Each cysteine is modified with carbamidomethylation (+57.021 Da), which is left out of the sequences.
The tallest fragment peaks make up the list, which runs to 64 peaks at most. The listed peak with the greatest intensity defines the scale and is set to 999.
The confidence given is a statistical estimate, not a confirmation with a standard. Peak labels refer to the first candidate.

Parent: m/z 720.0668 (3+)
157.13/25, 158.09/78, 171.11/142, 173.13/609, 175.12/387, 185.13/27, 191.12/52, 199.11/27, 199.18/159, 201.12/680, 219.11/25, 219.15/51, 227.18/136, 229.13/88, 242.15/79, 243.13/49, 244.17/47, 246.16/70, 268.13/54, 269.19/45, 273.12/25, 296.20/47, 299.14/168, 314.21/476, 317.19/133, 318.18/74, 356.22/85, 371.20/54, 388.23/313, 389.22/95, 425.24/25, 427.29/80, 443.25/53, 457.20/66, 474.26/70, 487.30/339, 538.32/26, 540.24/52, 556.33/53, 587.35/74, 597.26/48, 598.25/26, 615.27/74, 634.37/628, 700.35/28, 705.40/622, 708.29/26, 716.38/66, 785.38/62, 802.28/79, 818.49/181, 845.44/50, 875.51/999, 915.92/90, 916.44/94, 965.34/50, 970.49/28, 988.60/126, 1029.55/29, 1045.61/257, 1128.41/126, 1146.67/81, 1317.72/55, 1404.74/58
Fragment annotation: y1 +R = 175.12; y2 +A = 246.16; y3 +A = 317.19; y4 +A = 388.23; y5 +V = 487.30; y6 +F = 634.37; y7 +A = 705.40; y8 +L = 818.49; y9 +G = 875.51; y10 +I = 988.60; y11 +G = 1045.61; y12 +T = 1146.67; y14 +GN = 1317.72; b2 +TV = 201.12; b3 +L = 314.21; b4 +I = 427.29; b5 +E = 556.33; y1-NH3 = 158.09; y2-NH3 = 229.13; y4-NH3 = 371.20; b3-H2O = 296.20; b5-H2O = 538.32; a2 = 173.13; internal LA-CO = 157.13; internal GI = 171.11; internal LA = 185.13; internal AF-CO = 191.12; internal PT = 199.11; internal LI-CO = 199.18; internal AF = 219.11; internal LI = 227.18; internal GLA = 242.15; internal IE = 243.13; internal GNT = 273.12; internal AFV = 318.18; internal LIE = 356.22; internal PTSGN = 457.20
Assignment: TVLIEPTSGNTGIGLAFVAAAR (prob. 0.99)
Chemical formula: C96H160N26O30 | Calculated mass: 2157.1794 Da | Share of listed intensity explained: 82% | Backbone bonds with an ion: 17 of 21 | Order not fixed by the main ion series: T1-V2, P6-S8, G9-N10

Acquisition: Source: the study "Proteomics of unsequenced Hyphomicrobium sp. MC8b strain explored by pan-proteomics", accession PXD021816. organism=Hyphomicrobium sp. MC8b. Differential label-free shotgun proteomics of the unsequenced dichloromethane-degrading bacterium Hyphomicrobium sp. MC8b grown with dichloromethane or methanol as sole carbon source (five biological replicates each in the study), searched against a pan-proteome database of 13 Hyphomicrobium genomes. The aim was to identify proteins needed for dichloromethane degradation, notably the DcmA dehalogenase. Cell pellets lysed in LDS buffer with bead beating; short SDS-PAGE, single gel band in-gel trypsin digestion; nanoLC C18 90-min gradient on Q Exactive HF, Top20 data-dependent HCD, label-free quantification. Recorded for this sample: strain: MC8b; material: cells; medium: mineral minimal medium; time: exponential phase; genome: PRJEB40967. For digestion, trypsin was used. Note that the instrument was Q Exactive HF.